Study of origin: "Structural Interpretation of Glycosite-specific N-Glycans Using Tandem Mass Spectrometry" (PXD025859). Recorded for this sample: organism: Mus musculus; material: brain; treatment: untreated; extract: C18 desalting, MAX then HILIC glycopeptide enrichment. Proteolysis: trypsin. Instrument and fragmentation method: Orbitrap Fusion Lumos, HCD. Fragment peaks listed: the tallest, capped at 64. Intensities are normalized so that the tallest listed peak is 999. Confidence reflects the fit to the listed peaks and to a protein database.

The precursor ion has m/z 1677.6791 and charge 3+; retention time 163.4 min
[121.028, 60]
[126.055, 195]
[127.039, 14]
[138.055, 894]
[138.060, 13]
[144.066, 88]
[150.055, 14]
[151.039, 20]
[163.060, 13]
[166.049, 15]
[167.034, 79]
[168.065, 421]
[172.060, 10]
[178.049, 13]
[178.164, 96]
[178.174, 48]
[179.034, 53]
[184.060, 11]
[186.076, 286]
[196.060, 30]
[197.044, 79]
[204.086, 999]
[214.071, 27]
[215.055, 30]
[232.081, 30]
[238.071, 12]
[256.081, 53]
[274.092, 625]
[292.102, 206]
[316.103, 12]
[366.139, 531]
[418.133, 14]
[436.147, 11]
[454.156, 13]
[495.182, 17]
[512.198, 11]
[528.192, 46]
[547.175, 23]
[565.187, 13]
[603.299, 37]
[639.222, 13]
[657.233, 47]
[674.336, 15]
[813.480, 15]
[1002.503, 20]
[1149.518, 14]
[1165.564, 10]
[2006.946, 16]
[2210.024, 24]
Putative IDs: unidentified